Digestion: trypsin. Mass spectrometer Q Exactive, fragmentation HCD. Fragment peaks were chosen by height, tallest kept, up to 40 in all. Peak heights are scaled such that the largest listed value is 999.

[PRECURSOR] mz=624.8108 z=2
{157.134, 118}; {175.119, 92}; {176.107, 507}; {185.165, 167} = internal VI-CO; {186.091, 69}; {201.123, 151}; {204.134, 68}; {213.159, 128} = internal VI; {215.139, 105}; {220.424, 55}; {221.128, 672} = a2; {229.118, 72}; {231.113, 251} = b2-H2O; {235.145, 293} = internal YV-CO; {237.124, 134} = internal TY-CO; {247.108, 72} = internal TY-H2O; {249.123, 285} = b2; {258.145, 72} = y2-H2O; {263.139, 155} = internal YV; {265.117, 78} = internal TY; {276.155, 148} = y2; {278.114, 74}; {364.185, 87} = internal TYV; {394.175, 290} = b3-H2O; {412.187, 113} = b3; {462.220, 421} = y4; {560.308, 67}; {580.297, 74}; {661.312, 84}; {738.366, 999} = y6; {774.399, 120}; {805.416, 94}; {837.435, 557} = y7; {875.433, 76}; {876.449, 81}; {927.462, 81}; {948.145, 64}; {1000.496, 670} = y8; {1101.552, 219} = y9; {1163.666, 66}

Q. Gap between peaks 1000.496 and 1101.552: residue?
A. They sit 101.056 apart, and that matches threonine (T) (residue mass 101.048).

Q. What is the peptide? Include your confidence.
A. FTYVIYGEEK
Posterior probability: 99%
Other possibilities: none found

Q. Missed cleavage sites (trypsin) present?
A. No missed cleavages.

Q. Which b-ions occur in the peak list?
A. b2 and b3.

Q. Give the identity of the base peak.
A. The signal at m/z 738.366 corresponds to y6, namely the last 6 residues (IYGEEK), charge 1+.

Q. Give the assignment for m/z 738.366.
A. You are looking at y6 at m/z 738.366, which corresponds to the last 6 residues (IYGEEK), charge 1+.